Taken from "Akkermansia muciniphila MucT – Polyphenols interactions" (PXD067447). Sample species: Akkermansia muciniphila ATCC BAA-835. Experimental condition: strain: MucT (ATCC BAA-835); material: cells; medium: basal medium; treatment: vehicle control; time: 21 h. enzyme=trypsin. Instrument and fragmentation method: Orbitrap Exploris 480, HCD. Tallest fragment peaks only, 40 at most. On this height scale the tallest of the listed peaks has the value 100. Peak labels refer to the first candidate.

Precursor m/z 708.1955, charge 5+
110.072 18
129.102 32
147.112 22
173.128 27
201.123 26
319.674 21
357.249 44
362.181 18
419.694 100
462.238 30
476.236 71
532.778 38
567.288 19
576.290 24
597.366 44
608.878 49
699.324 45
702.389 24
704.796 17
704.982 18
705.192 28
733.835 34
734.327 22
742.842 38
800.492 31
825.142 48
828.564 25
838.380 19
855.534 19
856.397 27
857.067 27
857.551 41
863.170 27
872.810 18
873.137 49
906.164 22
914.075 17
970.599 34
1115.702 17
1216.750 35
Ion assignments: 110.072 = imm(H); 129.102 = y(1)-18; 147.112 = y(1); 173.128 = int(LS-28); 201.123 = int(LS); 357.249 = y(3); 362.181 = b(7)(2+); 419.694 = b(8)(2+); 476.236 = b(9)(2+); 532.778 = b(10)(2+); 567.288 = b(11)-18(2+); 576.290 = b(11)(2+); 597.366 = y(11)(2+); 699.324 = b(13)(2+); 704.796 = p-17(5+); 733.835 = b(14)-18(2+); 734.327 = b(14)-17(2+); 742.842 = b(14)(2+); 800.492 = y(14)(2+); 825.142 = y(22)(3+); 838.380 = b(8); 855.534 = y(8); 856.397 = b(16)(2+); 970.599 = y(17)(2+)
Rank 1: DGSRLHGDILSMDSLNIILRHPQLGQISLPLK [very likely]
Monoisotopic mass: 3535.9297 Da | Backbone bonds with an ion: 14 of 31 | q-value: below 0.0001 | Species: Akkermansia muciniphila | Observed mass: 3535.941 Da | Residues the ladder does not order: D1-G7, M12-D13, L19-H21, P22-L24, G25-L29, P30-L31